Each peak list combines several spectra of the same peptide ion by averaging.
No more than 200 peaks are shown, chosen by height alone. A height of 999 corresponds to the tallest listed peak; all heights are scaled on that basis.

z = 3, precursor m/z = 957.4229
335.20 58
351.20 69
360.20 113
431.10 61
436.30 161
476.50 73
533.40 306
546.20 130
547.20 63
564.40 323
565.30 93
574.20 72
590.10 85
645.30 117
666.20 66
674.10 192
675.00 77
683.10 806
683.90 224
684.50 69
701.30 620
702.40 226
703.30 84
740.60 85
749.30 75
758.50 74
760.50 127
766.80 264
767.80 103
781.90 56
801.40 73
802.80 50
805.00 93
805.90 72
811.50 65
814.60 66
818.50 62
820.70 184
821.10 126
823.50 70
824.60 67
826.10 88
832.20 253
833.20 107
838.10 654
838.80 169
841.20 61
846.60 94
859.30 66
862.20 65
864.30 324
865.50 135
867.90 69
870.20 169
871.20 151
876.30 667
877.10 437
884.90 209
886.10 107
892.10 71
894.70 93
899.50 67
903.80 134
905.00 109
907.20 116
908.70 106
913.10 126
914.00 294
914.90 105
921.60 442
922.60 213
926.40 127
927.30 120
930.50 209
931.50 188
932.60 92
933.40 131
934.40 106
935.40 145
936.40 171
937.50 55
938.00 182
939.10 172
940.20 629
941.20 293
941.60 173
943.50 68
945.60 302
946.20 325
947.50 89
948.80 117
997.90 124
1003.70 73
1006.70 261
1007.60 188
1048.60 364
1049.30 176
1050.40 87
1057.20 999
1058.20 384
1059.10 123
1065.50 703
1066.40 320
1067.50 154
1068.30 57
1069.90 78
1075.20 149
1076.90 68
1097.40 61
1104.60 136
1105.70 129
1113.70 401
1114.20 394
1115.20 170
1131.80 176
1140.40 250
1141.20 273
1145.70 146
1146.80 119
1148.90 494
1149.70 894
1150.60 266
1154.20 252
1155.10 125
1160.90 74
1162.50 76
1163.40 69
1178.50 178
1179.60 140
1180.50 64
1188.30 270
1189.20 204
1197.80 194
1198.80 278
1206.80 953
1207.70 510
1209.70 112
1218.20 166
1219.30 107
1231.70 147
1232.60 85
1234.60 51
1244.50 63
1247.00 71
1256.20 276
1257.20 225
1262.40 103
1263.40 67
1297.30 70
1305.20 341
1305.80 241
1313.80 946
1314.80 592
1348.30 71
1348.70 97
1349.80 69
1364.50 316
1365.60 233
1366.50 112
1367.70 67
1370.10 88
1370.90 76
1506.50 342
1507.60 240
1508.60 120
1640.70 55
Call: MIDVDALTDKEC[Carbamidomethyl]DWLNSYHQTC[Carbamidomethyl]R - secure
PTMs: carbamidomethylation on C12 and carbamidomethylation on C22; Cleavages seen: 21 of 22; Protein match: Xaa-Pro aminopeptidase 1 (Xpnpep1, O54975); Order taken from the database: N16-S17
Peaks accounted for: 335.20 -> y2, 436.30 -> y3, 564.40 -> y4, 701.30 -> y5, 351.20 -> y5(2+), 864.30 -> y6, 1065.50 -> y8, 533.40 -> y8(2+), 1178.50 -> y9, 1364.50 -> y10, 740.60 -> y11(2+), 820.70 -> y12(2+), 884.90 -> y13(2+), 948.80 -> y14(2+), 1006.70 -> y15(2+), 1057.20 -> y16(2+), 1113.70 -> y17(2+), 1148.90 -> y18(2+), 1206.80 -> y19(2+), 1256.20 -> y20(2+), 1313.80 -> y21(2+), 876.30 -> y21(3+), 1370.10 -> y22(2+), 360.20 -> b3, 574.20 -> b5, 645.30 -> b6, 758.50 -> b7, 859.30 -> b8, 1231.70 -> b11, 1506.50 -> b13, 1154.20 -> b19(2+), 1218.20 -> b20(2+), 1348.70 -> b22(2+), 933.40 -> y7-18, 546.20 -> y4-18 or a5, 838.10 -> y20(3+) or b14-18(2+), 565.30 -> y4 13C, 702.40 -> y5 13C, 1066.40 -> y8 13C, 1179.60 -> y9 13C, 1232.60 -> b11 13C, 1365.60 -> y10 13C, 1507.60 -> b13 13C

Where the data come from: Biological source: Rattus norvegicus. The experiment used CID for fragmentation. Fragment m/z values are accurate only to about 0.5.